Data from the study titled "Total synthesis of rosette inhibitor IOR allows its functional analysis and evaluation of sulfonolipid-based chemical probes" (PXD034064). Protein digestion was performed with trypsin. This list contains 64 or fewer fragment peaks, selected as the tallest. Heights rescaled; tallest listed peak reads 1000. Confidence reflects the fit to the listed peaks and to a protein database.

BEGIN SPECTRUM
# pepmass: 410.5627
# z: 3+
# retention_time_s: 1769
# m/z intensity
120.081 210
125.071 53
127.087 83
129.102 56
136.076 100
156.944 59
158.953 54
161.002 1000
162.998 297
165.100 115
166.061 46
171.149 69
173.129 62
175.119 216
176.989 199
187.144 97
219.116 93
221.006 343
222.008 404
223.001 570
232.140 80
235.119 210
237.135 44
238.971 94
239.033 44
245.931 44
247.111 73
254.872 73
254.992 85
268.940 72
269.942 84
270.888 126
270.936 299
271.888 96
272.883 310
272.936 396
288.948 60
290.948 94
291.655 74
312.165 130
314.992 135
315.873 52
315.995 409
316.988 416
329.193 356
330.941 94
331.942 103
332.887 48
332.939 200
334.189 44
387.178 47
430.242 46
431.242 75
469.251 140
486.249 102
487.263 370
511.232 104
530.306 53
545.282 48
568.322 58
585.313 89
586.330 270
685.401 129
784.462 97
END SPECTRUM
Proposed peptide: NPPHVVVGTPGR, 99%
Modified residues: none
Elemental formula: C54H88N18O15
Monoisotopic mass: 1228.6677 Da
Precursor mass error: -1.1 ppm
Matched intensity: 22%
Bonds covered: 8 of 11
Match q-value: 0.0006
Source protein: RNA helicase (PTSG_00085, F2TVH0)
Protein's organism: Salpingoeca rosetta
Neutral mass: 1228.666 Da
Order not shown by the fragments: N1-H4
Assigned peaks: 175.119 (y1) | 232.140 (y2) | 329.193 (y3) | 165.100 (y3^2) | 430.242 (y4) | 487.263 (y5) | 586.330 (y6) | 685.401 (y7) | 784.462 (y8) | 545.282 (b5) | 312.165 (y3-NH3) | 469.251 (y5-H2O) | 568.322 (y6-H2O) | 334.189 (internal PHV) | 431.242 (internal PPHV) | 530.306 (internal PPHVV)